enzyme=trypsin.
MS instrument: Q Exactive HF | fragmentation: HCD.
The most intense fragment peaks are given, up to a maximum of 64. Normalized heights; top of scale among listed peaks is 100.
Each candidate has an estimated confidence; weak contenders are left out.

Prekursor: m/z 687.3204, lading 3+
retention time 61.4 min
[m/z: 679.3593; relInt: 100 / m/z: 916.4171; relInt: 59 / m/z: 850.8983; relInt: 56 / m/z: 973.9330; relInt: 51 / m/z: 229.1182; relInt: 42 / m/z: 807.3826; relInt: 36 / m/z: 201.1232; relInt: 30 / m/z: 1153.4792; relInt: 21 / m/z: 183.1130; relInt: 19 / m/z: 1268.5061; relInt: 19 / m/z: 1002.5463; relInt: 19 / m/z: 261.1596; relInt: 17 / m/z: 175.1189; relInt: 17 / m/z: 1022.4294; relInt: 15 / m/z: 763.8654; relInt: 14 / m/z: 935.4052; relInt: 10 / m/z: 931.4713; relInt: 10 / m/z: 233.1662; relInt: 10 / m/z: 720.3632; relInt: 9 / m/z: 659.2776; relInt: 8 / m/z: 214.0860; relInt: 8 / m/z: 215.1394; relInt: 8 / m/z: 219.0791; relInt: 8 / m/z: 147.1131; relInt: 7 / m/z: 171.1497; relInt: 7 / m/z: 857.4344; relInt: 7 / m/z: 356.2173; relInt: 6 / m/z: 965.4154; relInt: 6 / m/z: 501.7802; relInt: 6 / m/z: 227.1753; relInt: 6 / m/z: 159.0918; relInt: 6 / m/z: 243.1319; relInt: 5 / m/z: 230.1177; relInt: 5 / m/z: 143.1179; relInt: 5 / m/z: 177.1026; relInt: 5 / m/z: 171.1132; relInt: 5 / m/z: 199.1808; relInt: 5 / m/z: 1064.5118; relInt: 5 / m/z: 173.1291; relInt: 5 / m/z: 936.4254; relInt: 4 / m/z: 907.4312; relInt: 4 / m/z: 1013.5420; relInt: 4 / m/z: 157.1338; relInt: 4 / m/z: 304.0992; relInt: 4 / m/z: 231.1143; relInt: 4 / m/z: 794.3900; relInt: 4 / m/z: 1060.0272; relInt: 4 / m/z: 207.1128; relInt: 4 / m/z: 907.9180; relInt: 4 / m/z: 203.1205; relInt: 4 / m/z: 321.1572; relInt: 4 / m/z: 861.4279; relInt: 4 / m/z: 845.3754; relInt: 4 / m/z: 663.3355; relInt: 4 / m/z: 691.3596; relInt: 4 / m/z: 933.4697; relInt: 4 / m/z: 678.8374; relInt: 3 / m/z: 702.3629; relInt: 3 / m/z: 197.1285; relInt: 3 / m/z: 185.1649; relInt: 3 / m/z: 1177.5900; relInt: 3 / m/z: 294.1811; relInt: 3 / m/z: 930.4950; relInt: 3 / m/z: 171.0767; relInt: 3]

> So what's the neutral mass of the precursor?
Result 2058.939 Da; calc: (m/z − 1.00728) × 3.

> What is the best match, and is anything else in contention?
IDMSSSNMLMRDPIMYR 0.99

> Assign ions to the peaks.
175.1189: y1
679.3593: y5
794.3900: y6
663.3355: y10^2
763.8654: y12^2
807.3826: y13^2
850.8983: y14^2
916.4171: y15^2
973.9330: y16^2
229.1182: b2
321.1572: y2-17
933.4697: y7-17
1177.5900: y9-17
965.4154: y16-17^2
201.1232: a2
219.0791: int. MS